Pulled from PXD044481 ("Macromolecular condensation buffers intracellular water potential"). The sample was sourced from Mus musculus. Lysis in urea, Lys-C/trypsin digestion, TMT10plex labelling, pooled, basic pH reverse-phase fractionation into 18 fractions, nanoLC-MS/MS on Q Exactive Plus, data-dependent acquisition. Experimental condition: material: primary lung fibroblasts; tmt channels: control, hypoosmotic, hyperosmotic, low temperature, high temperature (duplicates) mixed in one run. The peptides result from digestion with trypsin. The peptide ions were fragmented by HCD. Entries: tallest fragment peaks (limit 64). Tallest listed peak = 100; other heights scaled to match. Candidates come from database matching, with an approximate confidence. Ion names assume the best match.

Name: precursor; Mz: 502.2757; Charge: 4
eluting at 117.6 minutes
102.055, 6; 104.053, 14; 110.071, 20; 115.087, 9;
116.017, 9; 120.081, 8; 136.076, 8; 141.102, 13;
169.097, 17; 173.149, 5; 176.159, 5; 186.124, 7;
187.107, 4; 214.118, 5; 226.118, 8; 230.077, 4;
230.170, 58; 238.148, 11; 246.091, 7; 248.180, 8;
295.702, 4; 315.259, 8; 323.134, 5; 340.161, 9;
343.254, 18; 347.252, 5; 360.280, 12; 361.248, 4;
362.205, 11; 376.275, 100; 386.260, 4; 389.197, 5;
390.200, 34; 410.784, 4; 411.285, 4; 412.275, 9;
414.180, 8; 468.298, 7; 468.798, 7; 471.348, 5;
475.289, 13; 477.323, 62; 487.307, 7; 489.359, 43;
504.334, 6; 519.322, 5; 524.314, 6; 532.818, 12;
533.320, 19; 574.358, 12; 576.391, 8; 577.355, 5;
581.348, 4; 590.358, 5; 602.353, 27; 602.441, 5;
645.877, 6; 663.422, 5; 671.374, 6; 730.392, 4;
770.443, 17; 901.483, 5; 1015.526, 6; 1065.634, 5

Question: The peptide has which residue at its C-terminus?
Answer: The residue is lysine (K).

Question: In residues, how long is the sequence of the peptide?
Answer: Length: 14 residues.

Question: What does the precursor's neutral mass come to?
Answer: (m/z − 1.00728) × 4 = 2005.074 Da.

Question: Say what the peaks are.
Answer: 376.28 -> y(1), 477.32 -> y(2), 576.39 -> y(3), 663.42 -> y(4), 343.25 -> b(1), 602.35 -> b(3), 770.44 -> b(5), 901.48 -> b(6), 1015.53 -> b(7), 315.26 -> a(1), 475.29 -> a(2), 574.36 -> a(3), 414.18 -> int. PAMN, 104.05 -> imm M, 230.17 -> cleaved tag

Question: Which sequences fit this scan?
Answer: [TMT6plex]-LC[Carbamidomethyl]VPAMNVNDSVTK[TMT6plex]
How sure: 99%